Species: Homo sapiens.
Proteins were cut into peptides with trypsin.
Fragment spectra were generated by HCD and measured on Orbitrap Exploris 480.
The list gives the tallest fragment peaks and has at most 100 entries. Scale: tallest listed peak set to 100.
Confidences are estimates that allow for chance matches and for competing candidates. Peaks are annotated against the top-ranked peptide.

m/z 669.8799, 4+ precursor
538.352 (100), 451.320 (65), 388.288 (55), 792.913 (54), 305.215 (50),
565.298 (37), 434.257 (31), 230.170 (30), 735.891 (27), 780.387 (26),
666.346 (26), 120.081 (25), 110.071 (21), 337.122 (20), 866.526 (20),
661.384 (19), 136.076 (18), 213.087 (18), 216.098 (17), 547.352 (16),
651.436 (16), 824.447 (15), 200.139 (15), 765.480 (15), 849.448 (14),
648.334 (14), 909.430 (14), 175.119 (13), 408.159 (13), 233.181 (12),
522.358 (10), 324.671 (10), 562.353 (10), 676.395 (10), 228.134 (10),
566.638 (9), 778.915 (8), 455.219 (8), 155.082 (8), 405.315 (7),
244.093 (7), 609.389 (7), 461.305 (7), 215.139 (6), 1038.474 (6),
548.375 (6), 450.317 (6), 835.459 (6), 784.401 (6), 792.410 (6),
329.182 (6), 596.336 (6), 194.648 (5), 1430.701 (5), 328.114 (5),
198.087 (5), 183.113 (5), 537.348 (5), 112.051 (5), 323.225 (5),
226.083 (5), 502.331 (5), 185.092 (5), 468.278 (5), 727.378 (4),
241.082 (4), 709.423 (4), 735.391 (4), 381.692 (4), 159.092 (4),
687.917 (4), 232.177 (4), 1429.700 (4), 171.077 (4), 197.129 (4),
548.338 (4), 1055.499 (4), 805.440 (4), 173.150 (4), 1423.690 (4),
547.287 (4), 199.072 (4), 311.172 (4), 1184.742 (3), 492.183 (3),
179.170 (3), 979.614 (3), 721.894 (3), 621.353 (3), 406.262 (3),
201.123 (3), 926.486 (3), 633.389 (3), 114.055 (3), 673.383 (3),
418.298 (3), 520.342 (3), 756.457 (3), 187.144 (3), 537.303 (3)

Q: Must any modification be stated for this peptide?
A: Yes. Mods: a TMTpro tag on the N-terminus, a TMTpro tag on K7 and a TMTpro tag on K15.

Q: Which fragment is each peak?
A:
ion	m/z
internal LS-H2O	183.113
internal IT-CO	187.144
internal IT-H2O	197.129
internal TN-H2O	198.087
internal NI-CO	200.139
internal LS	201.123
internal IT	215.139
internal TN	216.098
internal NE-H2O	226.083
internal NI	228.134
internal NE	244.093
tag ion	305.215
internal ITN-H2O	311.172
internal ITN	329.182
a1	406.262
b1	434.257
y1	451.320
y2-H2O	520.342
a2	537.303
y2	538.352
b2-H2O	547.287
internal K(tmtpro)N	547.352
internal EK(tmtpro)	562.353
b2	565.298
b3-H2O	648.334
y3	651.436
b3	666.346
internal EK(tmtpro)N	676.395
b7-NH3^2	727.378
b7^2	735.891
y4	765.480
b4	780.387
b8-NH3^2	784.401
b8^2	792.913
internal NEEK(tmtpro)	805.440
b9^2	849.448
y5	866.526
b5	909.430
y6	979.614
b6	1038.474

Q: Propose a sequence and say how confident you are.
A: (tmtpro)-EMTNEEK(tmtpro)NIITNLSK(tmtpro)
Est. probability: 0.99

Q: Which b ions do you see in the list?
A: b1, b2, b3, b4, b5, b6, b7, b8 and b9.